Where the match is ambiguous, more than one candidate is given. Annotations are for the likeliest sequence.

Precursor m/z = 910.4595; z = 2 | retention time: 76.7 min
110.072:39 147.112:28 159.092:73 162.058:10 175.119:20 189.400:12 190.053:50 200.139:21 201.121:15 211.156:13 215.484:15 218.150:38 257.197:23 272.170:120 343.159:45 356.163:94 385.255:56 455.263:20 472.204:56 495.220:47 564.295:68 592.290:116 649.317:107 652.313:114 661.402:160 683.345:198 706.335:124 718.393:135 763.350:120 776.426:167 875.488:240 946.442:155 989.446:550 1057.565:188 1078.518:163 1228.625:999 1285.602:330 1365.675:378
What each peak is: y12 = 1228.625; b10 = 989.446; y13 = 1365.675; b13-H2O = 1285.602; y13 2+ = 683.345; y9 = 1057.565; y6 = 718.393; b7 = 706.335; b8 = 763.350; b5 = 592.290; b13 2+ = 652.313; b6 = 649.317; b3 = 356.163; imm(W) = 159.092; a5 = 564.295; b10 2+ = 495.220; imm(H) = 110.072; y2 = 218.150; y1 = 147.112; y2-H2O = 200.139; y2-NH3 = 201.121
Ranking:
1. C[+39.9949]VLVHGGGPEINSWLAK, medium
Neutral mass: 1818.904 Da

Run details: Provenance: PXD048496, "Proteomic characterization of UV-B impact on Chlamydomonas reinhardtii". Sample organism: Chlamydomonas reinhardtii. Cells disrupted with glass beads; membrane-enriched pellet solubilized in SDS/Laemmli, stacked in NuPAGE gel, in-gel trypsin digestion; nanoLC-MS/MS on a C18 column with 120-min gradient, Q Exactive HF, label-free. Sample conditions: material: cells, membrane-enriched pellet; treatment: UV-B; time: 16 h; medium: High Salt Medium. Protein digestion was performed with trypsin. The measurements were made on Q Exactive HF.